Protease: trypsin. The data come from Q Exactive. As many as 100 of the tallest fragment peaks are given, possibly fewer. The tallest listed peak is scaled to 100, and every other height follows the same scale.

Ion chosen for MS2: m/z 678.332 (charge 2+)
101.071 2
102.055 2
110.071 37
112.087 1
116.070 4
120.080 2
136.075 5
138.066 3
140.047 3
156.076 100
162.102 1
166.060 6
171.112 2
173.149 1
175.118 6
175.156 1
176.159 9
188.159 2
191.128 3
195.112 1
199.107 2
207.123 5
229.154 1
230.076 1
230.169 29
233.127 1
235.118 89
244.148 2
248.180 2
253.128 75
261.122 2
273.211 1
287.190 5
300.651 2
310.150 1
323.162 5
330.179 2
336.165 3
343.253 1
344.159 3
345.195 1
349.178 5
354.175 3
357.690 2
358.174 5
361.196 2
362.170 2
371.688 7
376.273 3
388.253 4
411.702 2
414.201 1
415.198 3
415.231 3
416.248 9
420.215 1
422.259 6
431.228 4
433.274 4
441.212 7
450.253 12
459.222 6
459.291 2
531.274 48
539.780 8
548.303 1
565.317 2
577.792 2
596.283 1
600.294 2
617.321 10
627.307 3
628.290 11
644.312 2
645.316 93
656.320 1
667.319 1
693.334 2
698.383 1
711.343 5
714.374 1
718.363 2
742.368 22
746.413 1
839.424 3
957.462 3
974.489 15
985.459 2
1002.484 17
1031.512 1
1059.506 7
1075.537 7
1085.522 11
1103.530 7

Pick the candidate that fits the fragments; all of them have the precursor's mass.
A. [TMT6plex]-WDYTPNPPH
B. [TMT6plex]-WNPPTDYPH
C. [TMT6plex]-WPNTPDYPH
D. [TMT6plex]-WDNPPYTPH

[TMT6plex]-WDNPPYTPH, candidate D.

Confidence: confident
What each peak is: 156.076 (y1 +H), 253.128 (y2 +P), 354.175 (y3 +T), 711.343 (y6 +PPY), 416.248 (b1 +[TMT6plex]-W), 531.274 (b2 +D), 645.316 (b3 +N), 742.368 (b4 +P), 839.424 (b5 +P), 1002.484 (b6 +Y), 1103.530 (b7 +T), 138.066 (y1-H2O), 235.118 (y2-H2O), 336.165 (y3-H2O), 596.283 (y5-H2O), 693.334 (y6-H2O), 627.307 (b3-H2O), 628.290 (b3-NH3), 985.459 (b6-NH3), 1085.522 (b7-H2O), 388.253 (a1), 617.321 (a3), 714.374 (a4), 974.489 (a6), 1075.537 (a7), 171.112 (int TP-CO), 195.112 (int PP), 199.107 (int TP), 230.076 (int DN), 233.127 (int PY-CO), 261.122 (int PY), 344.159 (int PYT-H2O), 358.174 (int PPY), 362.170 (int PYT), 459.222 (int PPYT), 110.071 (Imm-H), 136.075 (Imm-Y), 230.169 (cleaved tag)